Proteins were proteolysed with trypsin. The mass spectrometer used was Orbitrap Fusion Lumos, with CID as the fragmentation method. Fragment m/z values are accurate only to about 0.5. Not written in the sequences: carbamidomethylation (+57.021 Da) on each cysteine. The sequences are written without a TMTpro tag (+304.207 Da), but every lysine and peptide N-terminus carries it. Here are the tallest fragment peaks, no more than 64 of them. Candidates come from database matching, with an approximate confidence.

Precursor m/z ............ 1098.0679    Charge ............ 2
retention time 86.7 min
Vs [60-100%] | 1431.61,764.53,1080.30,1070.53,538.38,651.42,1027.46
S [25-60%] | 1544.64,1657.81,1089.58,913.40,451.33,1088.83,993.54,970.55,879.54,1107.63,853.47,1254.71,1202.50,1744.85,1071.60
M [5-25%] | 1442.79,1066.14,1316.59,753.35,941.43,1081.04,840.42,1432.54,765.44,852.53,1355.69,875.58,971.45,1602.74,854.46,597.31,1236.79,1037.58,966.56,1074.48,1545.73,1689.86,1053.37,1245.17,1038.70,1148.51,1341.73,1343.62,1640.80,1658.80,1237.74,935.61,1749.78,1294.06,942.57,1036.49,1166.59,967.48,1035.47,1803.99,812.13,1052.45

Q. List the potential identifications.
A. SNSCSTFNNDILSK (high, 99%)

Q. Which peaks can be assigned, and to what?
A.
y(1)+: 451.33
y(2)+: 538.38
y(3)+: 651.42
y(4)+: 764.53
y(5)+: 879.54
y(6)+: 993.54
y(7)+: 1107.63
y(8)+: 1254.71
y(9)+: 1355.69
y(10)+: 1442.79
y(11)+: 1602.74
y(12)+: 1689.86
y(13)+: 1803.99
b(4)+: 753.35
b(5)+: 840.42
b(6)+: 941.43
b(8)+: 1202.50
b(9)+: 1316.59
b(10)+: 1431.61
b(11)+: 1544.64
b(12)+: 1657.81
b(13)+: 1744.85
b(7)-H2O+: 1070.53
b(12)-NH3+: 1640.80
a(6)+: 913.40
precursor-H2O++: 1088.83
y(4)+ isotope: 765.44
b(6)+ isotope: 942.57
b(7)-H2O+ isotope: 1071.60
b(10)+ isotope: 1432.54
b(11)+ isotope: 1545.73
b(12)+ isotope: 1658.80

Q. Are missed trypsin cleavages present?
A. Missed cleavages: none.

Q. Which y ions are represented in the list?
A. y1, y2, y3, y4, y5, y6, y7, y8, y9, y10, y11, y12 and y13.